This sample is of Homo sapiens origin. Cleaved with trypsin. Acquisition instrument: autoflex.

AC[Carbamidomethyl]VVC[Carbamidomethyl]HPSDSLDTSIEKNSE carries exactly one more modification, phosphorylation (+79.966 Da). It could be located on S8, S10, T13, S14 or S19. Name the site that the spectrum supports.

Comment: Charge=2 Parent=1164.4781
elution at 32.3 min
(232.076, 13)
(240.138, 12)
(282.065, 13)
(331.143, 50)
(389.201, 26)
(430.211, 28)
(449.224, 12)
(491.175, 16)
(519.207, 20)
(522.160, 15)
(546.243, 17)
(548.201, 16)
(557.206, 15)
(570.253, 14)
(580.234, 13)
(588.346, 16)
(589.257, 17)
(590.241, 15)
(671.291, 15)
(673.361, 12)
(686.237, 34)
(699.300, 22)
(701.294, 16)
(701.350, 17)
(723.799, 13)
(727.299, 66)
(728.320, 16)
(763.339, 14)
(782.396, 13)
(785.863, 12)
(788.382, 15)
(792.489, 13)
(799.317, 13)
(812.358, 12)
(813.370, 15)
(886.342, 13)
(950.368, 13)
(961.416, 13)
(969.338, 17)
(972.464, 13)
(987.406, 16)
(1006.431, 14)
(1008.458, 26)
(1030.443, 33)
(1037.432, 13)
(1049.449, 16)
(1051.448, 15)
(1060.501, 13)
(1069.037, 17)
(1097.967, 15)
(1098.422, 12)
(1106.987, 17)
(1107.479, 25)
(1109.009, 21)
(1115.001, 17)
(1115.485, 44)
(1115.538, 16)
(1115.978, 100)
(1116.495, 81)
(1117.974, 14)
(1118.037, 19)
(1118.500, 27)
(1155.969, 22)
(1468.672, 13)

Compatible with y4 at 557.206, y5 at 686.237 and y6 at 799.317: S19. Not compatible: S14. The site that agrees with y4 at 557.206, y5 at 686.237 and y6 at 799.317 is S19 and not T13. The assignment to S19 agrees with y4 at 557.206, y5 at 686.237 and y8 at 987.406, while the assignment to S10 does not. The modified residue is S19: AC[Carbamidomethyl]VVC[Carbamidomethyl]HPSDSLDTSIEKNS[Phospho]E.

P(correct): 95%
Assigned peaks: b2 232.076 | b3 331.143 | b4 430.211 | int. C[Carbamidomethyl]VVC[Carbamidomethyl] 519.207 | y4 557.206 | b5 590.241 | b12^2+ 671.291 | y5 686.237 | a6 699.300 | y6-H3PO4 701.350 | b6 727.299 | y7-H3PO4 788.382 | y6 799.317 | y7 886.342 | y8 987.406 | prec-H3PO4^2+ 1115.485 | prec-H3PO4^2+ isotope 1115.978 | prec-NH3^2+ 1155.969